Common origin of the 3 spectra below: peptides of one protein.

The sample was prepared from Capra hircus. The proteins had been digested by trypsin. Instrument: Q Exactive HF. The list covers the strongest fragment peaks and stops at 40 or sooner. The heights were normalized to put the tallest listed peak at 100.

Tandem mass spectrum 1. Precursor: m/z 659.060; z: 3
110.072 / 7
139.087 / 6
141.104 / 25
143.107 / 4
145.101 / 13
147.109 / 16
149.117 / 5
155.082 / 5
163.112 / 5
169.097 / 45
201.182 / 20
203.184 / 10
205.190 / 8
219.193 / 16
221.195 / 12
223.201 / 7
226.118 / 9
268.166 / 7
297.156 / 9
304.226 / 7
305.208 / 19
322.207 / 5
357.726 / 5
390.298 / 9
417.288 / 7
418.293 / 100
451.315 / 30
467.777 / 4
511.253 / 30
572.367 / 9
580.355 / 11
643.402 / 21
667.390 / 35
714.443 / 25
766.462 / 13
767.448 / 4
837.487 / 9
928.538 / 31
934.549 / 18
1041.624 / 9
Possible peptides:
1. [iTRAQ8plex]-LPGAAVDLPAVSEK[iTRAQ8plex] | 99%
Assignments: b1 (418.293); int. PA (169.097); y3 (667.390); b7 (928.538); y1 (451.315); int. PGAAVD (511.253); b5 (714.443); b4 (643.402); y6 (934.549); y4 (766.462); y2 (580.355); b8 (1041.624); b3 (572.367); int. PGAA (297.156); int. PGA (226.118); a1 (390.298); y5 (837.487); int. PAV (268.166); int. PG (155.082); y6++ (467.777)

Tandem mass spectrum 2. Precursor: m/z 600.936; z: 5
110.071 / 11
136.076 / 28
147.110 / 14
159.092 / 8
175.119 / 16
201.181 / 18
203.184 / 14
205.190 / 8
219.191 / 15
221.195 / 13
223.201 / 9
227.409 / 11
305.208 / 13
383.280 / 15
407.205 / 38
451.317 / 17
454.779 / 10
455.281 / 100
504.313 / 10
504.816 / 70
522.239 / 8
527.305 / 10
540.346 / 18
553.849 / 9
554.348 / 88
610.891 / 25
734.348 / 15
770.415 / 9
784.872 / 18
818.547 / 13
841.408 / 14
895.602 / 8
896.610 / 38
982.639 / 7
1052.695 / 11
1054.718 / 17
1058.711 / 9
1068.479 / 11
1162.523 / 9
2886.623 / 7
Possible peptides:
1. [iTRAQ8plex]-K[iTRAQ8plex]GDVVIVLTGWRPGSGFTN[Deamidated]TMR | 99%
Assignments: b3++ (455.281); b5++ (554.348); b4++ (504.816); y3 (407.205); b6++ (610.891); y14++ (784.872); y1 (175.119); y13++ (734.348); y15++ (841.408); y10 (1068.479); y4 (522.239); imm(W) (159.092)

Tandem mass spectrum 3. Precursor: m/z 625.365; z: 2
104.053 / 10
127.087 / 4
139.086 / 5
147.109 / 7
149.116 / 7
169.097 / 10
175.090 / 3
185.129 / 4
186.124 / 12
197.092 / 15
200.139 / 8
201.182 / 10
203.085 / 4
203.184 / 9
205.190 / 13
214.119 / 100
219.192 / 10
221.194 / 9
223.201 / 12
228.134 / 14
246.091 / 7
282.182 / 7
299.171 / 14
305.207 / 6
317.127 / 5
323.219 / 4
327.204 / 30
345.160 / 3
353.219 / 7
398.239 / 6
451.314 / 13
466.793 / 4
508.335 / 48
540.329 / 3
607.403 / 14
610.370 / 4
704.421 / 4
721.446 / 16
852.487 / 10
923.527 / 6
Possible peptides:
1. VNLAMNVGK[iTRAQ8plex] | 99%
Assignments: b2 (214.119); y2 (508.335); b3 (327.204); y4 (721.446); b2-NH3 (197.092); y3 (607.403); int. NL (228.134); int. NLA (299.171); y1 (451.314); a2 (186.124); y5 (852.487); imm(M) (104.053); int. NL-CO (200.139); int. MN (246.091); y6 (923.527); b4 (398.239); int. AMN (317.127); int. LA (185.129); y4-NH3 (704.421); int. AM (203.085); int. MNV (345.160); int. AM-CO (175.090)

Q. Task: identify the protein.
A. Pyruvate kinase (PKM, A0A452ET82).

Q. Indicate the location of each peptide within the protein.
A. LPGAAVDLPAVSEK (211-224), VNLAMNVGK (490-498), KGDVVIVLTGWRPGSGFTNTMR (505-526).

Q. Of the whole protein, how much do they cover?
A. 45 of 531 residues (8%).